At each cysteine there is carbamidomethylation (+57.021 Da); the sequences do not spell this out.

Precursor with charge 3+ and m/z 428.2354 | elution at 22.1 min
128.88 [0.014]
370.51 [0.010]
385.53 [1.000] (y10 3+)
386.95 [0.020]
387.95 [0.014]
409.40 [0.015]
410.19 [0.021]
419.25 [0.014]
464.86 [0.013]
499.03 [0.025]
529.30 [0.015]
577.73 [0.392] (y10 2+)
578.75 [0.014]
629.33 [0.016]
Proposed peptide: GAPEGWVSPVKR
Chance of being right: 90%
Modifications: none
Chemical formula: C58H91N17O16
Theoretical neutral mass: 1281.6830 Da
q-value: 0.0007
Source protein: Large ribosomal subunit protein uL16 (rplP, A0A2T5IP78)
Protein positions: 88-99
Species: Trichococcus patagoniensis
Neutral mass: 1281.684 Da
Order not fixed by the main ion series: G1-A2, P3-R12

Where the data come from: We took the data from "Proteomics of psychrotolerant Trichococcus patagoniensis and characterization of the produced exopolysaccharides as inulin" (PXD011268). The biological source of the sample is Trichococcus patagoniensis. Conditions of this sample: strain: DSM 18806T; material: cells; treatment: growth at 30 °C; extract: French press lysate, in-gel tryptic digest; fraction: gel slice d. Protein digestion was performed with trypsin. Spectra were acquired by CID fragmentation; the instrument was LTQ Orbitrap. MS2 resolution: low (0.5 m/z tolerance).